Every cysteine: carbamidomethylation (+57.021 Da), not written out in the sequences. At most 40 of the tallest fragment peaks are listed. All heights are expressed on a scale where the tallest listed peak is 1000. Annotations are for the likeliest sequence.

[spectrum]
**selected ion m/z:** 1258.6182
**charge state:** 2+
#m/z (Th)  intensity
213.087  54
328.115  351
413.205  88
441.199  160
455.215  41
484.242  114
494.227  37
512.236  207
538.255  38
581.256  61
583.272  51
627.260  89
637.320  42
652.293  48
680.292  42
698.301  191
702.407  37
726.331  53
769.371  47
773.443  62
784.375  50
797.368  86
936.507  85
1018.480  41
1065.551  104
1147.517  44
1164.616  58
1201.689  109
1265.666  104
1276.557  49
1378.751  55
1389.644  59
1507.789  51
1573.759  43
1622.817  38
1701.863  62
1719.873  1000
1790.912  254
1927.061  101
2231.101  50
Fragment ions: [(702.41, "y6"), (773.44, "y7 +A"), (936.51, "y8 +Y"), (1065.55, "y9 +E"), (1164.62, "y10 +V"), (1265.67, "y11 +T"), (1378.75, "y12 +L"), (1507.79, "y13 +E"), (1622.82, "y14 +D"), (1719.87, "y15 +P"), (1790.91, "y16 +A"), (2231.10, "y20"), (726.33, "b7"), (797.37, "b8 +A"), (1701.86, "y15-H2O"), (769.37, "a8"), (213.09, "int. PD"), (328.12, "int. PDD"), (441.20, "int. PDDL"), (455.22, "int. PDEL"), (512.24, "int. PDDLA")]
Best match: ADVPDDLAPDELTVEYAEELLAK, 0.99
Modifications: none; Elemental formula: C111H174N24O42; Theoretical neutral mass: 2515.2217 Da; Precursor mass error: +0.0 ppm; Bonds covered: 12 of 22; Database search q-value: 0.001; Protein match: DNA topoisomerase 1 (topA, A0ABY3Z1Z7); Protein's organism: Streptomyces rimosus; Order not fixed by the main ion series: A1-V3, P4-L7, E18-K23

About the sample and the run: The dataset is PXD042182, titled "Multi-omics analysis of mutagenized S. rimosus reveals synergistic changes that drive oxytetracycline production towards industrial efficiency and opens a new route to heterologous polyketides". Material from Streptomyces rimosus subsp. rimosus was analysed. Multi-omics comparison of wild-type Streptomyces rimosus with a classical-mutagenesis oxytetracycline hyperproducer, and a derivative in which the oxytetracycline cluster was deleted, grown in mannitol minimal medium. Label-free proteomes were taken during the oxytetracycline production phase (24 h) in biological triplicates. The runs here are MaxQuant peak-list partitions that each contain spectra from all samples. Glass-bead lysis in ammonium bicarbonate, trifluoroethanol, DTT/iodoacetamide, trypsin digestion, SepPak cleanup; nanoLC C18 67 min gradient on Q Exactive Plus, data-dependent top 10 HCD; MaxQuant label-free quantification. Sample details: material: cells. The protease here was trypsin. Charge deconvolution was applied to those fragments whose charge was readable.